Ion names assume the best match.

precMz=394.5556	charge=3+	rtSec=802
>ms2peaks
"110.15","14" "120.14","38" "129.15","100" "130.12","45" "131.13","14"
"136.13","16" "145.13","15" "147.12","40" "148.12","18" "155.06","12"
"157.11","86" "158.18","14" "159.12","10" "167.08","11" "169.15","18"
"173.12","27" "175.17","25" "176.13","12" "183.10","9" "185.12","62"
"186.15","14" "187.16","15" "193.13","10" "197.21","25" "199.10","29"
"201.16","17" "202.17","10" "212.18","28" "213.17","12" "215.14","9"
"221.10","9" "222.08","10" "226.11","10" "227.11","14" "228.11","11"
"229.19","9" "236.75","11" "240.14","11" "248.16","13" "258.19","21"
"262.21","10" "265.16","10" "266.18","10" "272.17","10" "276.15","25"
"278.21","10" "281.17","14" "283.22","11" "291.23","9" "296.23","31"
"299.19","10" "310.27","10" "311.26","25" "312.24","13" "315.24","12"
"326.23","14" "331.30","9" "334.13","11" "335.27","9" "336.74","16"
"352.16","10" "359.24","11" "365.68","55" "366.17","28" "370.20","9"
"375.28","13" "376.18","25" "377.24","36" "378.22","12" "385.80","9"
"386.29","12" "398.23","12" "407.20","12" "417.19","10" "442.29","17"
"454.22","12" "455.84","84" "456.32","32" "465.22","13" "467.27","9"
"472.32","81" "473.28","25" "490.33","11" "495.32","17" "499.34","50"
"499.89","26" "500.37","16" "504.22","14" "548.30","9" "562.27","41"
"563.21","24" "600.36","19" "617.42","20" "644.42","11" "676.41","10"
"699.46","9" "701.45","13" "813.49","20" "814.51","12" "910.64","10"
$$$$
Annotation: y(1) +K 147.12, y(2) +E 276.15, y(3) +V 375.28, y(4) +P 472.32, y(5) +K 600.36, y(6) +V 699.46, y(7) +N 813.49, y(8) +P 910.64, y(8)++ 455.84, y(9)++ +S 499.34, y(10)+++ +P 365.68, b(2) +SP 185.12, b(3) +S 272.17, y(1)-H2O 129.15, a(2) 157.11, y(4) 13C 473.28, y(7) 13C 814.51
Assignment: SPSPNVKPVEK (confidence 0.99)
Molecular formula: C52H88N14O17 | Bond coverage: 10 of 10 | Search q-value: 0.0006 | Species: Mus musculus

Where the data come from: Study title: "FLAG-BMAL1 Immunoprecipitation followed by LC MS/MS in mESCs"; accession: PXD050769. Taxon: Mus musculus. Recorded for this sample: strain: embryonic stem cells; material: nuclear extract; genotype: FLAG-BMAL1 expressing; treatment: anti-FLAG immunoprecipitation; extract: anti-FLAG pull-down, on-bead tryptic digest. The digesting enzyme was trypsin. Acquisition details: instrument LTQ Orbitrap, fragmentation HCD. Fragment tolerance: 0.5 m/z.